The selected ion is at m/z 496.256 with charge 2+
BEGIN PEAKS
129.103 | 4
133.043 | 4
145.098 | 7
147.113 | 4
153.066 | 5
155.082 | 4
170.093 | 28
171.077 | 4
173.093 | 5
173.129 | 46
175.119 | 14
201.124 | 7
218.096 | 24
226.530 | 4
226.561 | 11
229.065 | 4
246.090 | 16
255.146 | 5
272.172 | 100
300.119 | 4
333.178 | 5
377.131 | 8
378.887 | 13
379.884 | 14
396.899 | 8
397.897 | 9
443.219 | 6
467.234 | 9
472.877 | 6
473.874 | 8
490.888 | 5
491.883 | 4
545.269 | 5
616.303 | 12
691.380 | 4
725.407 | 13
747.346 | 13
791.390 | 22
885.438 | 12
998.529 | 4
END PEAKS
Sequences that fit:
* SLGSNSLADK 90%
PTMs: none; Elemental formula: C40H70N12O17; Calculated monoisotopic mass: 990.4982 Da; Explained intensity: 18%; Backbone bonds with an ion: 3 of 9; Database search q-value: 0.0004; From protein: Obg-like ATPase 1 (FOMPIDRAFT_1167253, S8F4X4); Protein positions: 173-182; Precursor neutral mass: 990.497 Da
Interpreted peaks:
y1-18	129.103
y1	147.113
a2	173.129
b2	201.124
y3	333.178
y8	791.390
Another precursor seems to contribute: NMMAASDPR (2+), giving y1 175.119, b2 246.090, y2 272.172, b3 377.131, y5 545.269, y6 616.303, y7 747.346

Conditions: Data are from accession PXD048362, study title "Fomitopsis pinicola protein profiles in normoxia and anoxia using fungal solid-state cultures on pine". Organism of origin: Fomitopsis pinicola. Proteolytic enzyme: trypsin. The data come from Orbitrap Exploris 480.